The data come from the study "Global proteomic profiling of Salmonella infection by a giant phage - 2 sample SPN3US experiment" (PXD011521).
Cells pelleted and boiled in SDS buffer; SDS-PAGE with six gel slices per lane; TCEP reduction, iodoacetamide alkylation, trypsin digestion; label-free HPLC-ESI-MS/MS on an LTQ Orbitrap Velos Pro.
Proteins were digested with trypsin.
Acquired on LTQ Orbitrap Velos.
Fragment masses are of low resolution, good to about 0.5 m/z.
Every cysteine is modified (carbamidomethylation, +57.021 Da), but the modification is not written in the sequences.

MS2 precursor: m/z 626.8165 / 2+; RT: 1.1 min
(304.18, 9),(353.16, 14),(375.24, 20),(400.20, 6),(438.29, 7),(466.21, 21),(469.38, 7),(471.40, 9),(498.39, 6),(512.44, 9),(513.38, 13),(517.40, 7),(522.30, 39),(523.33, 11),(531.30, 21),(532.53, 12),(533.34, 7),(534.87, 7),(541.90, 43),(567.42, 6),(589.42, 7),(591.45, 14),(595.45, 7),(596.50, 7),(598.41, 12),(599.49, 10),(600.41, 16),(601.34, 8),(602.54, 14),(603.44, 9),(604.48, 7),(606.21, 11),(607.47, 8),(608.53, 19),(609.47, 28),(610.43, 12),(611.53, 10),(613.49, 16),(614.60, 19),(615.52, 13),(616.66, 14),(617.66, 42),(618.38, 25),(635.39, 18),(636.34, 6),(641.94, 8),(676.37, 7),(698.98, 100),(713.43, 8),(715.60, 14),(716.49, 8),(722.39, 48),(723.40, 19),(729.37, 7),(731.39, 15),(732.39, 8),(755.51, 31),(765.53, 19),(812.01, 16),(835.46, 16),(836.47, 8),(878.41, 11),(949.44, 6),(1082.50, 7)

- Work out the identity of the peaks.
  304.18 y2+, 375.24 y3+, 522.30 y4+, 635.39 y5+, 722.39 y6+, 835.46 y7+, 498.39 y8++, 1082.50 y9+, 541.90 y9++, 598.41 y10++, 531.30 b5+, 731.39 b7+, 878.41 b8+, 949.44 b9+, 589.42 y10-H2O++, 400.20 b4-H2O+, 713.43 b7-H2O+, 617.66 parent-H2O++, 523.33 y4+ iso1, 636.34 y5+ iso1, 723.40 y6+ iso1, 732.39 b7+ iso1, 836.47 y7+ iso1

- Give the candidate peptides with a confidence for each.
  GLSCLSLFAER
Probability correct: 0.99
Lower-ranked matches: none close

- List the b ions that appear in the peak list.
  b5, b7, b8 and b9.